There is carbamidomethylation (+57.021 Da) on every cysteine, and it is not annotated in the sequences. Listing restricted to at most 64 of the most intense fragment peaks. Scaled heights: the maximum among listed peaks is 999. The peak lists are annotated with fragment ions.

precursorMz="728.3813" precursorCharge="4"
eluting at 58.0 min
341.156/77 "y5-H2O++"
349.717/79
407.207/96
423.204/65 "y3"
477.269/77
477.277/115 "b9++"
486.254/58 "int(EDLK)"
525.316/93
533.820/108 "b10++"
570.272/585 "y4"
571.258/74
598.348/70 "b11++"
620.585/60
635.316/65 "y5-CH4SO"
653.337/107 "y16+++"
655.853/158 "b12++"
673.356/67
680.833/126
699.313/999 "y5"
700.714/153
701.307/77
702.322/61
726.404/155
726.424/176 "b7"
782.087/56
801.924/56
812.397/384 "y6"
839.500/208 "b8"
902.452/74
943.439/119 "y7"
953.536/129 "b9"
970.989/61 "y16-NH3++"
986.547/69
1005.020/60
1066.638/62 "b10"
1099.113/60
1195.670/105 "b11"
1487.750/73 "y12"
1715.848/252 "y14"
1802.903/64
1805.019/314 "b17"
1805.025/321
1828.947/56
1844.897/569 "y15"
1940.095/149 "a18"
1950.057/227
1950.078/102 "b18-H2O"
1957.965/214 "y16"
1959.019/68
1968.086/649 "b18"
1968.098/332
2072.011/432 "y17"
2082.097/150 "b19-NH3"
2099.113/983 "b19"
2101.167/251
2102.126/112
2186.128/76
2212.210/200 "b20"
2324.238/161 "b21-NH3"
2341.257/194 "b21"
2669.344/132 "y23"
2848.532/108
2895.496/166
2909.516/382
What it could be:
  IKNPSSVLNLEDLKPGVYMLEFTM[Oxidation]R | secure, 99%
Precursor mass error: -2.4 ppm
Backbone bonds with an ion: 14 of 24
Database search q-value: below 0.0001
Source protein: T9SS C-terminal target domain-containing protein (D1632_04240, A0A3M7LG79)
Protein's organism: Chryseobacterium nematophagum
Order not fixed by the main ion series: I1-K2, N3-V7, K14-V17, T23-R25

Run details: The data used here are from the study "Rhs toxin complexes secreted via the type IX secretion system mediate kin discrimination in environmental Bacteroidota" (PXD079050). The sample was prepared from Chryseobacterium nematophagum. Sample details: material: culture supernatant (secreted proteins); genotype: wild type; time: overnight culture; extract: TCA precipitation. Proteolytic enzyme: trypsin. Instrument used: timsTOF HT.